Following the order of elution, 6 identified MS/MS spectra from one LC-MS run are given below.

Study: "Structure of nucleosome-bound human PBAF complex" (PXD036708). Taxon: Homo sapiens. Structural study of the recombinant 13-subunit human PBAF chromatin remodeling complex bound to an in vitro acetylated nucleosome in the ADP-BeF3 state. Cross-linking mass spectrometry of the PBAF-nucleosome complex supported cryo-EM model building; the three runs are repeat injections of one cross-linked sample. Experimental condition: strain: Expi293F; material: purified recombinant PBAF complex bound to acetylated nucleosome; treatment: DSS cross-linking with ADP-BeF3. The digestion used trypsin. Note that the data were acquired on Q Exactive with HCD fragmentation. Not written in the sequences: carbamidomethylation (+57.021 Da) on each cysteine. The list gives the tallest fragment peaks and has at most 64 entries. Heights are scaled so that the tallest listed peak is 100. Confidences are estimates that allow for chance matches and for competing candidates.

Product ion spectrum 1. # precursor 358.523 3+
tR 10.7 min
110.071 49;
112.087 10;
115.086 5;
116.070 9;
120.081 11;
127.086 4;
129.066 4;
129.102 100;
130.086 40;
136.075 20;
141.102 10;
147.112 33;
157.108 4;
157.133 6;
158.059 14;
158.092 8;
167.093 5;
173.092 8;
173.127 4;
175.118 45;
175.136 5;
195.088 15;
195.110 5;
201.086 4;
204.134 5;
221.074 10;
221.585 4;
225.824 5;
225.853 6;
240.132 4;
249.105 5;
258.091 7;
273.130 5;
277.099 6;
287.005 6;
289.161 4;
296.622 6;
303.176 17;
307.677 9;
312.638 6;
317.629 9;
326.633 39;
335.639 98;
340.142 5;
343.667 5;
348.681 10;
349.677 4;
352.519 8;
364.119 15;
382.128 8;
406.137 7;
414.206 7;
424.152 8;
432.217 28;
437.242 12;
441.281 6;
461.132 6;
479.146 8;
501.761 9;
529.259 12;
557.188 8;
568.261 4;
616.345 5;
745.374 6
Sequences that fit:
1. AEKEALEQR (99%)
Peak annotations: y1+ 175.118, y2+ 303.176, y3+ 432.217, y6+ 745.374, y7++ 437.242, y8++ 501.761, b2+ 201.086, b5+ 529.259, y1-H2O+ 157.108, y1-NH3+ 158.092, y3-H2O+ 414.206, a2+ 173.092, precursor-H2O+++ 352.519, imm(R-NH3) 112.087

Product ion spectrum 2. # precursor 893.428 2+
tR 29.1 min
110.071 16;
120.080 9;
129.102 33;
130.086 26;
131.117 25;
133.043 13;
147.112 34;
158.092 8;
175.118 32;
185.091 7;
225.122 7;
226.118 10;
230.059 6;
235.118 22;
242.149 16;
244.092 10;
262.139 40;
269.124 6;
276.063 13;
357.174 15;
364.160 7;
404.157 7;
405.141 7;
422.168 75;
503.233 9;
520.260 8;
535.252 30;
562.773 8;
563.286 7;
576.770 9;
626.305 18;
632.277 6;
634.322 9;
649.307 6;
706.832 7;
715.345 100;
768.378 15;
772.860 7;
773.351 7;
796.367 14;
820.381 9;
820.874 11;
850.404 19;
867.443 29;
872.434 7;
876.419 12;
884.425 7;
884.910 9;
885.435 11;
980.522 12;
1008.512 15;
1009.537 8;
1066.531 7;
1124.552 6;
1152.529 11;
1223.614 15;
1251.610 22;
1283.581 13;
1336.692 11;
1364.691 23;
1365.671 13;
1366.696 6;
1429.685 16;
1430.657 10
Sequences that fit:
1. LQDPHEREFVICDK (99%)
Peak annotations: y1+ 147.112, y2+ 262.139, y3+ 422.168, y4+ 535.252, y5+ 634.322, y8+ 1066.531, y11+ 1429.685, y11++ 715.345, y12++ 772.860, b2+ 242.149, b3+ 357.174, b7+ 876.419, b8++ 503.233, b9+ 1152.529, b9++ 576.770, b10+ 1251.610, b10++ 626.305, b11+ 1364.691, b13++ 820.381, y1-H2O+ 129.102, y1-NH3+ 130.086, y3-H2O+ 404.157, y3-NH3+ 405.141, y11-NH3++ 706.832, b2-NH3+ 225.122, a10+ 1223.614, a11+ 1336.692, precursor-H2O++ 884.425, precursor-NH3++ 884.910, internal-PH 235.118, internal-QD 244.092, internal-CD 276.063, internal-PHE 364.160, internal-PHER 520.260, internal-PHEREF 796.367, imm(H) 110.071, imm(F) 120.080, imm(C(cam)) 133.043

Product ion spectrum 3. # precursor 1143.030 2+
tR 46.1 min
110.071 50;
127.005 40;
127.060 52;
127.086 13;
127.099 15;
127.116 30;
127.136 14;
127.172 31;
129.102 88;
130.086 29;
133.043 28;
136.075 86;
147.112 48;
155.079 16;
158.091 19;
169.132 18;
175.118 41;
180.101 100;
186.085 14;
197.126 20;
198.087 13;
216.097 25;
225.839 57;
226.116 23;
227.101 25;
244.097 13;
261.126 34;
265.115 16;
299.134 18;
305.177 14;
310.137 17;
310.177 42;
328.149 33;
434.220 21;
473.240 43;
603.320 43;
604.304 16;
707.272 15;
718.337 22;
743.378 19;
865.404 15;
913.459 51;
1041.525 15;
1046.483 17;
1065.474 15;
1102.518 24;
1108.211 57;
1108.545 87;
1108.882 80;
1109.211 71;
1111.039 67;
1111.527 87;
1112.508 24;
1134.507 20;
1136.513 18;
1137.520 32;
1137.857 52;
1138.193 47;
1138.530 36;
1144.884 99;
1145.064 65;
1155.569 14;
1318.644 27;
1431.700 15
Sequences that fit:
1. LM[Oxidation]CTNAM[Oxidation]IYNKPETIYYK (90%)
Peak annotations: y1+ 147.112, y2+ 310.177, y3+ 473.240, y7+ 913.459, y10+ 1318.644, b2+ 261.126, b6+ 707.272, y1-H2O+ 129.102, y1-NH3+ 130.086, b2-CH4SO+ 197.126, precursor-CH4SO++ 1111.039, precursor-NH3++ 1134.507, imm(C(cam)) 133.043, imm(Y) 136.075

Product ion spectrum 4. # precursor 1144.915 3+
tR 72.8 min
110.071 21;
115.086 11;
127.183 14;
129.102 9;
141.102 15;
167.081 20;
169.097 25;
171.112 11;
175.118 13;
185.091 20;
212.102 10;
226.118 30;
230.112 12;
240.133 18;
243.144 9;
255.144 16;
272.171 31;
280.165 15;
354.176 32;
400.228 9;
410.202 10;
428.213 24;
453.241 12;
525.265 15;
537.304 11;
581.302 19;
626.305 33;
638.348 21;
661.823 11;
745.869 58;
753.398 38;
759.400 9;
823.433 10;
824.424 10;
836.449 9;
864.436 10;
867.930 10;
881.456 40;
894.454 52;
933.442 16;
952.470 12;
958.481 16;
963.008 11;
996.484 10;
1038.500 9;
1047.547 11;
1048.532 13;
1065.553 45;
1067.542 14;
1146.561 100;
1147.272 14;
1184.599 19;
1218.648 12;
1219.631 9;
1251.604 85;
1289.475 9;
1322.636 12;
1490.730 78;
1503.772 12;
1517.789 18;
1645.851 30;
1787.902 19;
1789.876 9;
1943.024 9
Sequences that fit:
1. QTPTPPTTQLPQQVQPSLPAAPSADQPQQQPR (99%)
Peak annotations: y1+ 175.118, y2+ 272.171, y3+ 400.228, y6+ 753.398, y7+ 881.456, y8+ 996.484, y11+ 1251.604, y11++ 626.305, y12+ 1322.636, y12++ 661.823, y14+ 1490.730, y14++ 745.869, y17+ 1787.902, y17++ 894.454, y18++ 958.481, y22++ 1184.599, b2+ 230.112, b4+ 428.213, b5+ 525.265, b9+ 952.470, b10+ 1065.553, b14+ 1517.789, b15+ 1645.851, b18+ 1943.024, y2-NH3+ 255.144, y7-NH3+ 864.436, b2-H2O+ 212.102, b4-H2O+ 410.202, b10-H2O+ 1047.547, b10-NH3+ 1048.532, internal-PA-CO 141.102, internal-PS-H2O 167.081, internal-PA 169.097, internal-PS 185.091, internal-PQ 226.118, internal-PAA 240.133, internal-PQQ 354.176, internal-PQQV 453.241, internal-PSLPAA 537.304, internal-PQQVQ 581.302, internal-PPTTQL 638.348

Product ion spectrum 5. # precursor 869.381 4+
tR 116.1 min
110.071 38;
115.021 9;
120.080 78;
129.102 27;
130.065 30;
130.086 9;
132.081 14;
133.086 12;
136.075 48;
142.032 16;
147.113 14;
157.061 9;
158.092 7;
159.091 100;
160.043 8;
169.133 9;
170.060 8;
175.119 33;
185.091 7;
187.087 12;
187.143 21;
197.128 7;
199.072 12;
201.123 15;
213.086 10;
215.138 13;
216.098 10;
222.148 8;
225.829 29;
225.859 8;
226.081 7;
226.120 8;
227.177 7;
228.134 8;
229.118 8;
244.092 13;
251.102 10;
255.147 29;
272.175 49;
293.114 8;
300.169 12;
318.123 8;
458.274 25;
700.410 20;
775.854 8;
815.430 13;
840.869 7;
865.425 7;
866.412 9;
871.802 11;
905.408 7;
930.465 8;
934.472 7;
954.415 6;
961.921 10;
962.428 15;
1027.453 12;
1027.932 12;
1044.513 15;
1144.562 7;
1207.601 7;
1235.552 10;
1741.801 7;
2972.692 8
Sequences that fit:
1. WILDTDTFNEWMNEEDYEVNDDKNPVSR (90%)
Peak annotations: y1+ 175.119, y4+ 458.274, y6+ 700.410, y7+ 815.430, y8+ 930.465, y9+ 1044.513, y13++ 775.854, y16++ 961.921, y17++ 1027.453, b2+ 300.169, b10+ 1235.552, y1-NH3+ 158.092, a2+ 272.175, internal-PV-CO 169.133, internal-PV 197.128, internal-LD-CO 201.123, internal-NE-CO 216.098, internal-NE-H2O 226.081, internal-IL 227.177, internal-LD 229.118, internal-NE 244.092, internal-YE 293.114, imm(F) 120.080, imm(Y) 136.075, imm(W) 159.091, y16++ iso1 962.428

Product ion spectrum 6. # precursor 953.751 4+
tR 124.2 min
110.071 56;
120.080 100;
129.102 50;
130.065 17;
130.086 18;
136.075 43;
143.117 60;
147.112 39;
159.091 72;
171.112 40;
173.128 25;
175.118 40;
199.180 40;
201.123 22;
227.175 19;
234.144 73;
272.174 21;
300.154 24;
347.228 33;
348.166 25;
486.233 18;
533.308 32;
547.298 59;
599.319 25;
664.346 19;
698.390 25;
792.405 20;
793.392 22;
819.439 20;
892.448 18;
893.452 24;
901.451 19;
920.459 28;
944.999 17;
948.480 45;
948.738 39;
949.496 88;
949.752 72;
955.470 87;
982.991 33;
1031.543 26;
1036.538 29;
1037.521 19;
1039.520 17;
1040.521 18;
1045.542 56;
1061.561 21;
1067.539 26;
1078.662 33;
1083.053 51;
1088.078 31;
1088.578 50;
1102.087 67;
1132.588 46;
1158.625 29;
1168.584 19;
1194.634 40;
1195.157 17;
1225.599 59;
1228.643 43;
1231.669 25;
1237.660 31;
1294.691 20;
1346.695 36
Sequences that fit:
1. LIANNTTVERRFSSWIGGSILASLGTFQQMWISK (90%)
Peak annotations: y1+ 147.112, y2+ 234.144, y3+ 347.228, y4+ 533.308, y5+ 664.346, y6+ 792.405, y7+ 920.459, y8+ 1067.539, y9+ 1168.584, y10+ 1225.599, b2+ 227.175, b16++ 944.999, b19++ 1045.542, b20++ 1102.087, b21++ 1158.625, b23++ 1237.660, y1-H2O+ 129.102, y1-NH3+ 130.086, b19-H2O++ 1036.538, b23-H2O++ 1228.643, a2+ 199.180, precursor-NH3++++ 949.496, internal-IG-CO 143.117, internal-IG 171.112, internal-TV-CO 173.128, internal-TV 201.123, imm(F) 120.080, imm(W) 159.091, precursor-NH3++++ iso1 949.752